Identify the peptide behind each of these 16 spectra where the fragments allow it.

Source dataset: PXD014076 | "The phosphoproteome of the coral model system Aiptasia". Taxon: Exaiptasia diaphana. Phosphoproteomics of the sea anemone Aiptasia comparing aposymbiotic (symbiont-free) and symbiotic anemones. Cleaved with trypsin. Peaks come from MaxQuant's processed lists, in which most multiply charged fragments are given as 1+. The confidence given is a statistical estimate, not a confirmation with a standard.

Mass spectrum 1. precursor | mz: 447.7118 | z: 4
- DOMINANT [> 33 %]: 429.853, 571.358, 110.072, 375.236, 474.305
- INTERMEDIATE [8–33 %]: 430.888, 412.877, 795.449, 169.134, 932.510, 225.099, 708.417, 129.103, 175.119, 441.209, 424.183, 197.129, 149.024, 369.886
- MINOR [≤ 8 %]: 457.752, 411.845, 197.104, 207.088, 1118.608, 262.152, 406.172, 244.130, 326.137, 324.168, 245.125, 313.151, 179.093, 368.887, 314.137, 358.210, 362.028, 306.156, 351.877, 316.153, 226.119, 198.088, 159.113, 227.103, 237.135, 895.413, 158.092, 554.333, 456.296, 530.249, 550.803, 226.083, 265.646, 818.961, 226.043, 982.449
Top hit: KDS(ph)QMSVHSHPVLSR
Est. probability: 60%
Other possibilities: KDSQMS(ph)VHSHPVLSR 35%
Positional isomers that this scan does not fully resolve.
Assignments (first sequence):
| m/z | ion |
|---|---|
| 110.072 | immonium H |
| 158.092 | y1-NH3 |
| 169.134 | int. PV-CO |
| 175.119 | y1 |
| 197.104 | int. HS-CO |
| 197.129 | int. PV |
| 207.088 | int. HS-H2O |
| 225.099 | int. HS |
| 226.119 | b2-H2O |
| 227.103 | b2-NH3 |
| 237.135 | int. VH |
| 244.130 | b2 |
| 245.125 | y2-NH3 |
| 262.152 | y2 |
| 306.156 | int. SVH-H2O |
| 313.151 | b3-H3PO4 |
| 324.168 | int. SVH |
| 358.210 | y3-NH3 |
| 375.236 | y3 |
| 441.209 | b4-H3PO4 |
| 456.296 | y4-H2O |
| 457.752 | y8-H2O 2+ |
| 474.305 | y4 |
| 550.803 | y10-H2O 2+ |
| 554.333 | y5-NH3 |
| 571.358 | y5 |
| 708.417 | y6 |
| 795.449 | y7 |
| 895.413 | b8-H3PO4 |
| 932.510 | y8 |
| 982.449 | b9-H3PO4 |
| 1118.608 | y10 |

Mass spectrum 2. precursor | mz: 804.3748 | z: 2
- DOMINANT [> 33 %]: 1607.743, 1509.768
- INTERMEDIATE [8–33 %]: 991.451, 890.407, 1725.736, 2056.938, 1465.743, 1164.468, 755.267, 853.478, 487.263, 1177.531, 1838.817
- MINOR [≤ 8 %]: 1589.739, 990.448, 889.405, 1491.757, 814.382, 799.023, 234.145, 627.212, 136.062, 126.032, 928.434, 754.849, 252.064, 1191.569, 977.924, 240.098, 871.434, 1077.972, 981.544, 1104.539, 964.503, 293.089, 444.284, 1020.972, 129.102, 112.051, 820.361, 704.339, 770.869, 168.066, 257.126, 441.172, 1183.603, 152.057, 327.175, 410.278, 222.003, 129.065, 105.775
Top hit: RTS(ph)SDQPPTNPISK
Est. probability: 60%
Other possibilities: RT(ph)SSDQPPTNPISK 25%; RTSS(ph)DQPPTNPISK 5%
Positional isomers that this scan does not fully resolve.
Assignments (first sequence):
| m/z | ion |
|---|---|
| 129.102 | y1-H2O |
| 234.145 | y2 |
| 327.175 | b3-H3PO4 |
| 444.284 | y4 |
| 627.212 | b5 |
| 755.267 | b6 |
| 853.478 | y8 |
| 964.503 | y9-NH3 |
| 981.544 | y9 |
| 1164.468 | b10 |
| 1183.603 | y11 |
| 1607.743 | precursor |

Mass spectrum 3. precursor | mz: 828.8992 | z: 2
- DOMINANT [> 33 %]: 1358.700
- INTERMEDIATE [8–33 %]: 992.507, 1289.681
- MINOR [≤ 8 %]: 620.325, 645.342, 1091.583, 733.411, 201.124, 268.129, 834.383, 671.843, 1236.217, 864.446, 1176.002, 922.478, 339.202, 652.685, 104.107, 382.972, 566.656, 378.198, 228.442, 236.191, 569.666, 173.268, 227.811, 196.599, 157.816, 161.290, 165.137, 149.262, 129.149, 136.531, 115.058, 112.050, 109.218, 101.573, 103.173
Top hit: SLS(ph)PTVQMIELGSSK
Est. probability: 98%
Other possibilities: none in contention
Assignments:
| m/z | ion |
|---|---|
| 201.124 | b2 |
| 378.198 | y4 |
| 620.325 | y6 |
| 645.342 | y12 2+ |
| 733.411 | y7 |
| 864.446 | y8 |
| 992.507 | y9 |
| 1091.583 | y10 |
| 1289.681 | y12 |
| 1358.700 | y13-H3PO4 |

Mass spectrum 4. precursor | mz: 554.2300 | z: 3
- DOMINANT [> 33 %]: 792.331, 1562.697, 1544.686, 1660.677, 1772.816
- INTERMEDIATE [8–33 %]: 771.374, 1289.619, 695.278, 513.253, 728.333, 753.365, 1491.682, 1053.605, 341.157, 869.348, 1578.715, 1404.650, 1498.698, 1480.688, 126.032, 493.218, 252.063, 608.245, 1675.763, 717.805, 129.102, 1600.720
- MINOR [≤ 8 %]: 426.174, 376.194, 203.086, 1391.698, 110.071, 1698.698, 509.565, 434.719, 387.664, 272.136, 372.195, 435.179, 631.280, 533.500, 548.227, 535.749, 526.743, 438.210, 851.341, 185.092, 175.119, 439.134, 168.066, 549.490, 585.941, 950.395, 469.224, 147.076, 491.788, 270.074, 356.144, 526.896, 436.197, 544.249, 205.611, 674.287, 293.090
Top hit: KSS(ph)RGDSAPSDGGGM(ox)R
Est. probability: 80%
Other possibilities: KS(ph)SRGDSAPSDGGGM(ox)R 20%
Positional isomers that this scan does not fully resolve.
Assignments (first sequence):
| m/z | ion |
|---|---|
| 175.119 | y1 |
| 356.144 | b6 2+ |
| 387.664 | y8-H2O 2+ |
| 426.174 | b8-H2O 2+ |
| 434.719 | b9-H3PO4 2+ |
| 435.179 | b8 2+ |
| 436.197 | y4 |
| 493.218 | y5 |
| 535.749 | b11-H3PO4 2+ |
| 544.249 | y6-CH4SO |
| 548.227 | precursor-H2O 3+ |
| 608.245 | y6 |
| 631.280 | y7-CH4SO |
| 674.287 | y14-H3PO4 2+ |
| 695.278 | y7 |
| 717.805 | y15-H3PO4 2+ |
| 728.333 | y8-CH4SO |
| 771.374 | b8-H3PO4 |
| 792.331 | y8 |
| 851.341 | b8-H2O |
| 869.348 | b8 |
| 950.395 | y10 |
| 1660.677 | precursor |

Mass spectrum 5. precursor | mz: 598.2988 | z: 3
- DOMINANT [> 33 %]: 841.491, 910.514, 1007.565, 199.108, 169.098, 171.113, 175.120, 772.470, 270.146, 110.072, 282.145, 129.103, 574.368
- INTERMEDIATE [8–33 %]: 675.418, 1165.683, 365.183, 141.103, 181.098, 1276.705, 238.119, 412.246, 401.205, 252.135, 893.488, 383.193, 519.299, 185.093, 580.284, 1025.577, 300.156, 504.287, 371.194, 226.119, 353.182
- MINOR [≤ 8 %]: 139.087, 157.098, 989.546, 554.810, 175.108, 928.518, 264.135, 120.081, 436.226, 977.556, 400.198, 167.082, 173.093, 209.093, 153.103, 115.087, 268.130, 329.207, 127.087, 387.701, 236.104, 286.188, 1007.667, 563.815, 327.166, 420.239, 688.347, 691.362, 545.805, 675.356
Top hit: TPTTPATPSS(ph)PTGTLKR
Est. probability: 95%
Other possibilities: none in contention
Assignments:
| m/z | ion |
|---|---|
| 141.103 | int. PA-CO |
| 157.098 | int. PS-CO |
| 167.082 | int. PS-H2O |
| 169.098 | int. PA |
| 171.113 | a2 |
| 173.093 | int. AT |
| 175.120 | y1 |
| 181.098 | b2-H2O |
| 185.093 | int. PS |
| 199.108 | b2 |
| 252.135 | int. TPA-H2O |
| 270.146 | int. TPA |
| 282.145 | b3-H2O |
| 286.188 | y2-NH3 |
| 300.156 | b3 |
| 329.207 | y6-H2O 2+ |
| 371.194 | int. TTPA |
| 383.193 | b4-H2O |
| 401.205 | b4 |
| 563.815 | y11-H3PO4 2+ |
| 574.368 | y5 |
| 675.418 | y6 |
| 772.470 | y7 |
| 841.491 | y8-H3PO4 |
| 928.518 | y9-H3PO4 |
| 1025.577 | y10-H3PO4 |

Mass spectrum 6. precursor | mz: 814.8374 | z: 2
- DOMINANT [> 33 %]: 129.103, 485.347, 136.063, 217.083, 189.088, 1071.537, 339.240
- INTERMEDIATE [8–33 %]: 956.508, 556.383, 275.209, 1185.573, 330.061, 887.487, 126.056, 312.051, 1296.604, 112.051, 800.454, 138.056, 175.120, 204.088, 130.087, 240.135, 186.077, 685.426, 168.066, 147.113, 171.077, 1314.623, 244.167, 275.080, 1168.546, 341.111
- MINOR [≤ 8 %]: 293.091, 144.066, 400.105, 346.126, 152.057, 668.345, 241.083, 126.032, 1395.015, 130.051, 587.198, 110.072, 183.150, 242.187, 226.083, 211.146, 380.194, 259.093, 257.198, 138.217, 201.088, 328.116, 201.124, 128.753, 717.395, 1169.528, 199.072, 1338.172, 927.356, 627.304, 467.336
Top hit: SEENDS(ph)SDEAPLKK
Est. probability: 98%
Other possibilities: none in contention
Assignments:
| m/z | ion |
|---|---|
| 129.103 | y1-H2O |
| 130.087 | y1-NH3 |
| 147.113 | y1 |
| 183.150 | int. PL-CO |
| 189.088 | a2 |
| 199.072 | b2-H2O |
| 201.088 | int. EA |
| 211.146 | int. PL |
| 217.083 | b2 |
| 241.083 | int. EE-H2O |
| 242.187 | int. LK |
| 257.198 | y2-H2O |
| 259.093 | int. EE |
| 275.209 | y2 |
| 328.116 | b3-H2O |
| 339.240 | int. PLK |
| 346.126 | b3 |
| 467.336 | y4-H2O |
| 485.347 | y4 |
| 556.383 | y5 |
| 685.426 | y6 |
| 800.454 | y7 |
| 887.487 | y8 |
| 956.508 | y9-H3PO4 |
| 1071.537 | y10-H3PO4 |
| 1185.573 | y11-H3PO4 |
| 1314.623 | y12-H3PO4 |

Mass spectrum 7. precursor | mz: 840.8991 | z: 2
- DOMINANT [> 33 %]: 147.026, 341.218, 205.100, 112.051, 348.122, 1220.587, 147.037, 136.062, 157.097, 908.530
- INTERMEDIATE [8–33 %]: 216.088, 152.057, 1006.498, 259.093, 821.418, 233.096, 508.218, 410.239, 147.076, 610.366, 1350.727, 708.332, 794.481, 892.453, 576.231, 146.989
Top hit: TMDLDVNALSIS(ph)PPK
Est. probability: 99%
Other possibilities: none in contention
Assignments:
| m/z | ion |
|---|---|
| 205.100 | a2 |
| 233.096 | b2 |
| 341.218 | y3 |
| 348.122 | b3 |
| 410.239 | y4-H3PO4 |
| 508.218 | y4 |
| 576.231 | b5 |
| 708.332 | y6 |
| 794.481 | y8-H3PO4 |
| 821.418 | y7 |
| 892.453 | y8 |
| 908.530 | y9-H3PO4 |
| 1006.498 | y9 |
| 1220.587 | y11 |
| 1350.727 | y13-H3PO4 |

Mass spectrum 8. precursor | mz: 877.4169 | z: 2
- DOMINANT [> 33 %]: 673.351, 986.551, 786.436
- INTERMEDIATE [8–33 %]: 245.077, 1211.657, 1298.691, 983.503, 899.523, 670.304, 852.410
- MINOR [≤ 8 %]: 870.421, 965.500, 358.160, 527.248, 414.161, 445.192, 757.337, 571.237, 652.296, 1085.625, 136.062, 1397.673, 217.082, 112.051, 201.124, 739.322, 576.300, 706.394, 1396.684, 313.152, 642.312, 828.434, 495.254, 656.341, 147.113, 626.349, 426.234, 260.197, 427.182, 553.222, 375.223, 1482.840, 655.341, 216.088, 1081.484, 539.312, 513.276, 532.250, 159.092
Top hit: DELSGS(ph)VSILPSNDIK
Est. probability: 95%
Other possibilities: none in contention
Assignments:
| m/z | ion |
|---|---|
| 147.113 | y1 |
| 201.124 | int. LS |
| 217.082 | a2 |
| 245.077 | b2 |
| 260.197 | y2 |
| 358.160 | b3 |
| 375.223 | y3 |
| 414.161 | int. PSND |
| 427.182 | b4-H2O |
| 445.192 | b4 |
| 527.248 | int. PSNDI |
| 571.237 | b6-H3PO4 |
| 576.300 | y5 |
| 655.341 | y6-H2O |
| 670.304 | b7-H3PO4 |
| 673.351 | y6 |
| 706.394 | y14-H3PO4 2+ |
| 757.337 | b8-H3PO4 |
| 786.436 | y7 |
| 828.434 | precursor-H3PO4 2+ |
| 870.421 | b9-H3PO4 |
| 899.523 | y8 |
| 983.503 | b10-H3PO4 |
| 986.551 | y9 |
| 1081.484 | b10 |
| 1085.625 | y10 |
| 1211.657 | y12-H3PO4 |
| 1298.691 | y13-H3PO4 |
| 1396.684 | y13 |

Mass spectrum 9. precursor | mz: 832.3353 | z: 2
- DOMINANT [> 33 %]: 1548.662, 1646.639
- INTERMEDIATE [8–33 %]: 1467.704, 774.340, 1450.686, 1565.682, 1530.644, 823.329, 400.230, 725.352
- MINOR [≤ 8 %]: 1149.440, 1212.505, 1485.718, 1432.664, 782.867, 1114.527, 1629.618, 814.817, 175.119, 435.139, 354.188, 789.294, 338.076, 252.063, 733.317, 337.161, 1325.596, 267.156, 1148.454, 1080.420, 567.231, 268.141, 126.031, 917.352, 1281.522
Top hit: QRS(ph)PEQQYS(ph)PQR
Est. probability: 90%
Other possibilities: none in contention
Assignments:
| m/z | ion |
|---|---|
| 175.119 | y1 |
| 267.156 | b2-H2O |
| 268.141 | b2-NH3 |
| 354.188 | b3-H3PO4 |
| 400.230 | y3 |
| 435.139 | b3-NH3 |
| 567.231 | y4 |
| 789.294 | b6-NH3 |
| 823.329 | precursor-H2O 2+ |
| 917.352 | b7-NH3 |
| 1080.420 | b8-NH3 |
| 1114.527 | y9-H3PO4 |
| 1212.505 | y9 |
| 1281.522 | y10-H3PO4 |

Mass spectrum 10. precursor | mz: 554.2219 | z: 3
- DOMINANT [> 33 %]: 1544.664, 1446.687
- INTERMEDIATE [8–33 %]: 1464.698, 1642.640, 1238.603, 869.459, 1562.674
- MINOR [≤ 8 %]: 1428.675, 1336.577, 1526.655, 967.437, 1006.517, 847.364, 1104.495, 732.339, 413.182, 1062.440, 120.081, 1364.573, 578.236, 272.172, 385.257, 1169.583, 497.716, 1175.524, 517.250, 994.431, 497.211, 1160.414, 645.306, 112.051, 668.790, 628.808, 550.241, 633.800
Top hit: EPS(ph)YHGSRDS(ph)LPR
Est. probability: 55%
Other possibilities: EPS(ph)YHGS(ph)RDSLPR 35%
Positional isomers that this scan does not fully resolve.
Assignments (first sequence):
| m/z | ion |
|---|---|
| 272.172 | y2 |
| 385.257 | y3 |
| 668.790 | y11-H3PO4 2+ |
| 869.459 | y8-H3PO4 |
| 967.437 | y8 |
| 1006.517 | y9-H3PO4 |
| 1104.495 | y9 |
| 1169.583 | y10-H3PO4 |
| 1336.577 | y11-H3PO4 |

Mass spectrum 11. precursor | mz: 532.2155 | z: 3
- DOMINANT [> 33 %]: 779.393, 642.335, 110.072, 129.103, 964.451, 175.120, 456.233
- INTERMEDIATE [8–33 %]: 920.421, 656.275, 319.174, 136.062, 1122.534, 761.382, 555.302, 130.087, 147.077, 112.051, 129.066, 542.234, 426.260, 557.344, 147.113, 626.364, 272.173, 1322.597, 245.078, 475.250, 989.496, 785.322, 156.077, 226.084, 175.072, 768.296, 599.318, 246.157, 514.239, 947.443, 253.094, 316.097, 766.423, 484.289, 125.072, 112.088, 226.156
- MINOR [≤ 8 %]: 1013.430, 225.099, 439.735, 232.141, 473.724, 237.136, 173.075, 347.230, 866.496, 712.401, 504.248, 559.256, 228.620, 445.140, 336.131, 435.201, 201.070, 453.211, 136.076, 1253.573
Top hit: SSS(ph)MDEVHSVHSGR
Est. probability: 85%
Other possibilities: SS(ph)SMDEVHSVHSGR 10%; S(ph)SSMDEVHSVHSGR 5%
Positional isomers that this scan does not fully resolve.
Assignments (first sequence):
| m/z | ion |
|---|---|
| 110.072 | immonium H |
| 112.088 | immonium R-NH3 |
| 147.077 | a2 |
| 175.072 | b2 |
| 175.120 | y1 |
| 225.099 | int. HS |
| 228.620 | y4 2+ |
| 232.141 | y2 |
| 237.136 | int. VH |
| 245.078 | int. DE |
| 319.174 | y3 |
| 439.735 | y8 2+ |
| 453.211 | int. EVHS |
| 456.233 | y4 |
| 555.302 | y5 |
| 642.335 | y6 |
| 761.382 | y7-H2O |
| 779.393 | y7 |
| 989.496 | y9-H2O |
| 1122.534 | y10 |
| 1253.573 | y11 |
| 1322.597 | y12-H3PO4 |

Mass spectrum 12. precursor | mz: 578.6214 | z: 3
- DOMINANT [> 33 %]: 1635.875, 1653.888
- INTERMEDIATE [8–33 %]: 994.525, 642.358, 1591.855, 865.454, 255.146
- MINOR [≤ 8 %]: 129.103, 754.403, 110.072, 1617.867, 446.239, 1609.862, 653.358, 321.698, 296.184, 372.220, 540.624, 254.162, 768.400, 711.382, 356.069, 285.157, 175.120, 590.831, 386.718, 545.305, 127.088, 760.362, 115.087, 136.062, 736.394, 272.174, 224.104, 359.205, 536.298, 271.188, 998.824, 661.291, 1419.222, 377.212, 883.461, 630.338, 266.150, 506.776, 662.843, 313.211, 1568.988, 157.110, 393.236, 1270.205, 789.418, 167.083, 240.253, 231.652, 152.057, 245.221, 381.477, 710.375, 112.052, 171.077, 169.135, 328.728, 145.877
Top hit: RRPPYTPGS(ph)PVSSPR
Est. probability: 90%
Other possibilities: RRPPYT(ph)PGSPVSSPR 10%
Positional isomers that this scan does not fully resolve.
Assignments (first sequence):
| m/z | ion |
|---|---|
| 157.110 | b2 2+ |
| 175.120 | y1 |
| 254.162 | b4 2+ |
| 255.146 | y2-NH3 |
| 272.174 | y2 |
| 296.184 | b2-NH3 |
| 313.211 | b2 |
| 359.205 | y3 |
| 377.212 | b6-H2O 2+ |
| 393.236 | b3-NH3 |
| 446.239 | y4 |
| 545.305 | y5 |
| 642.358 | y6 |
| 653.358 | b5-NH3 |
| 711.382 | y7-H3PO4 |
| 754.403 | b6-NH3 |
| 768.400 | y8-H3PO4 |
| 865.454 | y9-H3PO4 |
| 994.525 | b9-H3PO4 |

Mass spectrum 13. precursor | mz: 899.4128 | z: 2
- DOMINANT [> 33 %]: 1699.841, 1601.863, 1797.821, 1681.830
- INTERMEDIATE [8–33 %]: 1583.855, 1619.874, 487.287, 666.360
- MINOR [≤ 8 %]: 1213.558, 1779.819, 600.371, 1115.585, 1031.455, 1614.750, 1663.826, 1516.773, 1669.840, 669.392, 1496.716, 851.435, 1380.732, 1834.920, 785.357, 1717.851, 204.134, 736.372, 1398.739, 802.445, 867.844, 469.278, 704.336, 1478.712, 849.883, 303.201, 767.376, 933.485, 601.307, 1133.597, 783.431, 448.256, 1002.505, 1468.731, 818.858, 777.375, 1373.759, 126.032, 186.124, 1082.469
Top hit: LDRYSS(ph)TKS(ph)LPSVGK
Est. probability: 50%
Other possibilities: LDRYS(ph)STKS(ph)LPSVGK 30%; LDRYSST(ph)KS(ph)LPSVGK 5%
Positional isomers that this scan does not fully resolve.
Assignments (first sequence):
| m/z | ion |
|---|---|
| 186.124 | y2-H2O |
| 204.134 | y2 |
| 303.201 | y3 |
| 469.278 | y5-H2O |
| 487.287 | y5 |
| 600.371 | y6 |
| 669.392 | y7-H3PO4 |
| 704.336 | b6-H3PO4 |
| 736.372 | y13-H3PO4 2+ |
| 767.376 | y7 |
| 777.375 | b14-H3PO4 2+ |
| 785.357 | y13 2+ |
| 933.485 | b8-H3PO4 |
| 1031.455 | b8 |
| 1213.558 | b10-H3PO4 |
| 1496.716 | b13-H3PO4 |
| 1797.821 | precursor |

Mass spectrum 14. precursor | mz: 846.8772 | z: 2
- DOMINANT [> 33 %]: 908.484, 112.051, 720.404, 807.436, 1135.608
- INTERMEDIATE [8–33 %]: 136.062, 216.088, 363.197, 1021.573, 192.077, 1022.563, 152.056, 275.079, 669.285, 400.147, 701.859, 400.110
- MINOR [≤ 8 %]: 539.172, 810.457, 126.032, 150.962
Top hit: SS(ph)SSENLTSPFLSTR
Est. probability: 30%
Other possibilities: SSS(ph)SENLTSPFLSTR 25%; S(ph)SSSENLTSPFLSTR 25%; SSSS(ph)ENLTSPFLSTR 10%
Positional isomers that this scan does not fully resolve.
Assignments (first sequence):
| m/z | ion |
|---|---|
| 363.197 | y3 |
| 720.404 | y6 |
| 807.436 | y7 |
| 908.484 | y8 |
| 1021.573 | y9 |
| 1135.608 | y10 |

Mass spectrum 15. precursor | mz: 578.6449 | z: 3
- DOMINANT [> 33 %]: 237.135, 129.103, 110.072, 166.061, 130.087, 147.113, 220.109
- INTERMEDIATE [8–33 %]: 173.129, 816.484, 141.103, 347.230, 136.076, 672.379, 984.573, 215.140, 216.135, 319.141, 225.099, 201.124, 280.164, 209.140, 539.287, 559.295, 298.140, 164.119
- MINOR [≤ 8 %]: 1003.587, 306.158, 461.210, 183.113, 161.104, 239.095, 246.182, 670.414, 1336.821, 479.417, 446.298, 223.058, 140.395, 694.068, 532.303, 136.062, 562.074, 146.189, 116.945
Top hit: VHSLSKS(ph)VEQLVTVK
Est. probability: 70%
Other possibilities: VHSLS(ph)KSVEQLVTVK 15%; VHS(ph)LSKSVEQLVTVK 10%
Positional isomers that this scan does not fully resolve.
Assignments (first sequence):
| m/z | ion |
|---|---|
| 110.072 | immonium H |
| 129.103 | y1-H2O |
| 130.087 | y1-NH3 |
| 147.113 | y1 |
| 173.129 | int. SL-CO |
| 183.113 | int. SL-H2O |
| 201.124 | int. SL |
| 209.140 | a2 |
| 215.140 | y4-NH3 2+ |
| 216.135 | int. SK |
| 225.099 | int. HS |
| 237.135 | b2 |
| 246.182 | y2 |
| 306.158 | b3-H2O |
| 347.230 | y3 |
| 446.298 | y4 |
| 539.287 | b10-H3PO4 2+ |
| 670.414 | y6-NH3 |
| 816.484 | y7 |
| 984.573 | y9-H3PO4 |

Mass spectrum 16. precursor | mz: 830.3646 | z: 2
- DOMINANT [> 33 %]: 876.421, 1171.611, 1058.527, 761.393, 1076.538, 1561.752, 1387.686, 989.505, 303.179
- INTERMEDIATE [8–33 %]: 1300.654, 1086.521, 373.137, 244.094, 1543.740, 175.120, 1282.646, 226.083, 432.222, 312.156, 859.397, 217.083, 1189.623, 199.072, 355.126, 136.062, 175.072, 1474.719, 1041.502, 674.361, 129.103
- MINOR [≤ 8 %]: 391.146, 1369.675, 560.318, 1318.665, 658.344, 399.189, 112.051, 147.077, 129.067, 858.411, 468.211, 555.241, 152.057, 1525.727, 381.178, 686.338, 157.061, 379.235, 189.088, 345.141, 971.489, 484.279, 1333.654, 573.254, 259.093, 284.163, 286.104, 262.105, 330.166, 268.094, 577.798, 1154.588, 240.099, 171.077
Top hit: SSSELS(ph)IDSNKEQR
Est. probability: 65%
Other possibilities: SSS(ph)ELSIDSNKEQR 30%
Positional isomers that this scan does not fully resolve.
Assignments (first sequence):
| m/z | ion |
|---|---|
| 147.077 | a2 |
| 157.061 | b2-H2O |
| 175.072 | b2 |
| 175.120 | y1 |
| 189.088 | int. SE-CO |
| 199.072 | int. SE-H2O |
| 217.083 | int. SE |
| 244.094 | b3-H2O |
| 262.105 | b3 |
| 303.179 | y2 |
| 312.156 | int. SEL-H2O |
| 330.166 | int. SEL |
| 373.137 | b4-H2O |
| 391.146 | b4 |
| 432.222 | y3 |
| 560.318 | y4 |
| 573.254 | b6-H3PO4 |
| 674.361 | y5 |
| 686.338 | b7-H3PO4 |
| 761.393 | y6 |
| 858.411 | y7-H2O |
| 859.397 | y7-NH3 |
| 876.421 | y7 |
| 971.489 | y8-H2O |
| 989.505 | y8 |
| 1058.527 | y9-H3PO4 |
| 1171.611 | y10-H3PO4 |
| 1300.654 | y11-H3PO4 |
| 1387.686 | y12-H3PO4 |
| 1474.719 | y13-H3PO4 |